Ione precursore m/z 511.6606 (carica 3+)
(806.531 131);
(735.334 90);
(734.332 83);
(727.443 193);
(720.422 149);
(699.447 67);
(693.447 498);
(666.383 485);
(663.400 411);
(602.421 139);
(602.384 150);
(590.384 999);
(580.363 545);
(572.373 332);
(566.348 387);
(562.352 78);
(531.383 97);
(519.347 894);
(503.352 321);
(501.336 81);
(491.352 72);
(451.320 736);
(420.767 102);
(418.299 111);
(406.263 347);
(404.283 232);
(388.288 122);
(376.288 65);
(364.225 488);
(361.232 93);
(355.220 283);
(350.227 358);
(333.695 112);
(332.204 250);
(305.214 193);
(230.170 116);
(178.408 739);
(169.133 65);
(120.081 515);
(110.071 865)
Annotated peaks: 590.384 -> b3, 110.071 -> imm. H, 451.320 -> y1, 580.363 -> y2, 693.447 -> y3, 364.225 -> b4 2+, 572.373 -> b3-H2O, 503.352 -> b2, 355.220 -> b4-H2O 2+, 404.283 -> b1, 305.214 -> cleaved tag, 727.443 -> b4, 806.531 -> y4, 420.767 -> b5 2+, 562.352 -> y2-H2O, 699.447 -> a4, 376.288 -> a1
Top candidate: [TMTpro]-VVSHLIEK[TMTpro]
Chance of being right: 99%
Chemical formula: C58[13C]14H123N13[15N]4O18; Calculated mass: 1531.9583 Da; Cleavages seen: 7 of 7; Protein: Plakophilin-3 (PKP3, Q9Y446); Observed mass: 1531.960 Da; Stretches of unproven order: none

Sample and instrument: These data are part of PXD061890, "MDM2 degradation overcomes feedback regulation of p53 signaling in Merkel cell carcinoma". This one is from Homo sapiens. Digestion of the proteins employed trypsin. The measurements used Orbitrap Fusion Lumos as the mass spectrometer and HCD for fragmentation.